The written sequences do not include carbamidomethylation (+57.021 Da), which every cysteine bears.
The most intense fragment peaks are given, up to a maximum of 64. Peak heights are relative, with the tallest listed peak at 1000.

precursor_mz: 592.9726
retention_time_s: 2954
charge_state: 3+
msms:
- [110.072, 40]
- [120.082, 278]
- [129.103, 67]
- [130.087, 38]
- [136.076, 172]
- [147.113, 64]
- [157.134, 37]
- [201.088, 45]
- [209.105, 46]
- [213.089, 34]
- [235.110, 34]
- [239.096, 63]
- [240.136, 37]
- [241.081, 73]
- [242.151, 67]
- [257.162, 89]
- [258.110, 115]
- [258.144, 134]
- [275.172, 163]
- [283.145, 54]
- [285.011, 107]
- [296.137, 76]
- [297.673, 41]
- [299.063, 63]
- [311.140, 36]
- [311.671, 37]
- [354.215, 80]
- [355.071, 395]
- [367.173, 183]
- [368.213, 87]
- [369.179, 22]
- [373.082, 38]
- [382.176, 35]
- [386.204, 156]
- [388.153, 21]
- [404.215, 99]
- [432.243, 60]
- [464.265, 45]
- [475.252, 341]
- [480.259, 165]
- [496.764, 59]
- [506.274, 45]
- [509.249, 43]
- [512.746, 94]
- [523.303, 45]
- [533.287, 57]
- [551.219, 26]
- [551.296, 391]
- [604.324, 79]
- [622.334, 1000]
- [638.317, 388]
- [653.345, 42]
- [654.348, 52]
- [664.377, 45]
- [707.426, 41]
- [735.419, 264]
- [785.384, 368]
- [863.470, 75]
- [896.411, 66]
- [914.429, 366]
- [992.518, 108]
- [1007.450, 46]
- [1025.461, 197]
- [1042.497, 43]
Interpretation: SAHALAALQEFYAEQK - 0.99
Chemical formula: C80H121N21O25
Calculated mass: 1775.8842 Da
Matched intensity: 82%
Taxon: Homo sapiens
Observed mass: 1775.896 Da
Order not fixed by the main ion series: S1-H3
Matched peaks:
m/z 147.11: y1
m/z 275.17: y2
m/z 404.22: y3
m/z 475.25: y4
m/z 638.32: y5
m/z 785.38: y6
m/z 914.43: y7
m/z 1042.50: y8
m/z 296.14: b3
m/z 367.17: b4
m/z 480.26: b5
m/z 551.30: b6
m/z 622.33: b7
m/z 311.67: b7^2
m/z 735.42: b8
m/z 368.21: b8^2
m/z 863.47: b9
m/z 432.24: b9^2
m/z 992.52: b10
m/z 496.76: b10^2
m/z 129.10: y1-H2O
m/z 130.09: y1-NH3
m/z 257.16: y2-H2O
m/z 258.14: y2-NH3
m/z 386.20: y3-H2O
m/z 896.41: y7-H2O
m/z 1025.46: y8-NH3
m/z 512.75: y8-H2O^2
m/z 533.29: b6-H2O
m/z 604.32: b7-H2O
m/z 523.30: a6
m/z 707.43: a8
m/z 201.09: internal AE
m/z 209.11: internal AH
m/z 235.11: internal YA
m/z 242.15: internal LQ
m/z 258.11: internal QE
m/z 283.15: internal FY-CO
m/z 311.14: internal FY
m/z 382.18: internal FYA
m/z 110.07: immonium H
m/z 120.08: immonium F
m/z 136.08: immonium Y

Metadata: The analysed material came from Homo sapiens. The data were collected using HCD fragmentation.